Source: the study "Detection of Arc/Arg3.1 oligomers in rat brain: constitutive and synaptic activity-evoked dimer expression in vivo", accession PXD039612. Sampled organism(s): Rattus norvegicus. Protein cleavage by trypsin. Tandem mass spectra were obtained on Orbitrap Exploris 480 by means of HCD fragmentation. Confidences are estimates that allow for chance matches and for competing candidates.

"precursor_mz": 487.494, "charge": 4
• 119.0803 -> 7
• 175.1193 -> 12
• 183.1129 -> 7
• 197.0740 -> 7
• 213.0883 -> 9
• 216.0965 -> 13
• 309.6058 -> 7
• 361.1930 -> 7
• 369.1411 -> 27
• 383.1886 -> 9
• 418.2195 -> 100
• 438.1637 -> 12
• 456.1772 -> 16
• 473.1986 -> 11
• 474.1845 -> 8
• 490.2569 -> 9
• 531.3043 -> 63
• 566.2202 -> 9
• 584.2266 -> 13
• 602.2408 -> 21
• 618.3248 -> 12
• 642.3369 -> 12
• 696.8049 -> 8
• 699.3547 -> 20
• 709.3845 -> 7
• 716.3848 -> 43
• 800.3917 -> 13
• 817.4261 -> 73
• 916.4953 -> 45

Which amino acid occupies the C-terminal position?
That is arginine (R).

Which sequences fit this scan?
EEQSQITSQVTGQIGWR - very strong

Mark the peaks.
175.1193: y1 +R
361.1930: y2 +W
418.2195: y3 +G
531.3043: y4 +I
716.3848: y6 +GQ
817.4261: y7 +T
916.4953: y8 +V
474.1845: b4
602.2408: b5 +Q
642.3369: y5-NH3
699.3547: y6-NH3
800.3917: y7-NH3
369.1411: b3-H2O
456.1772: b4-H2O
584.2266: b5-H2O
216.0965: internal QS
473.1986: internal EQSQ

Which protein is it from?
AP-2 complex subunit mu (Ap2m1, P84092), residues 146 to 162.

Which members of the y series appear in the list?
y1, y2, y3, y4, y6, y7 and y8.

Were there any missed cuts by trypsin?
No missed sites.

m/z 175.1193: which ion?
The signal at m/z 175.1193 corresponds to y1, namely the last residue (R), charge 1+.